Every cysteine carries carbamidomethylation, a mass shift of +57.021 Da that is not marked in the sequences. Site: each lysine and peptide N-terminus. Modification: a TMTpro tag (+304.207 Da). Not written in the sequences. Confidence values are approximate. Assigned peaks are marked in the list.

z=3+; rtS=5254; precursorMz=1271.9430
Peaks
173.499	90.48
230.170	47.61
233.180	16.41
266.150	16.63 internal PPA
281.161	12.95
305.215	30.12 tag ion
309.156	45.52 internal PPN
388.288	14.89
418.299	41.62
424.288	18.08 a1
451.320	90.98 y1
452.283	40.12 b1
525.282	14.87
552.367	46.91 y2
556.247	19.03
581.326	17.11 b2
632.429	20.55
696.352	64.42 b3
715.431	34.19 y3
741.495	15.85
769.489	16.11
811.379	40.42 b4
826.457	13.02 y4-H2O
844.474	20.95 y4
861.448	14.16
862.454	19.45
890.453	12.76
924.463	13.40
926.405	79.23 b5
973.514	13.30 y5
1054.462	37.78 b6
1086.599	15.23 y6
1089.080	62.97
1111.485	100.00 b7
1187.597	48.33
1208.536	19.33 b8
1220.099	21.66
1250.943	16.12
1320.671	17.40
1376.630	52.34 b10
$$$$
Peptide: FEDDDQGPPAPPNPFSHLM(ox)EGELEEYTK
ID confidence: 0.99
Chemical formula: C157[13C]14H251N35[15N]4O57S | Backbone bonds with an ion: 15 of 27 | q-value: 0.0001 | Protein's organism: Rattus norvegicus

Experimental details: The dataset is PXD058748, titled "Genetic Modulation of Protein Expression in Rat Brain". The sample comes from Rattus norvegicus. The sample: material: whole brain. The proteins had been digested by trypsin. Acquisition details: instrument Orbitrap Fusion, fragmentation HCD.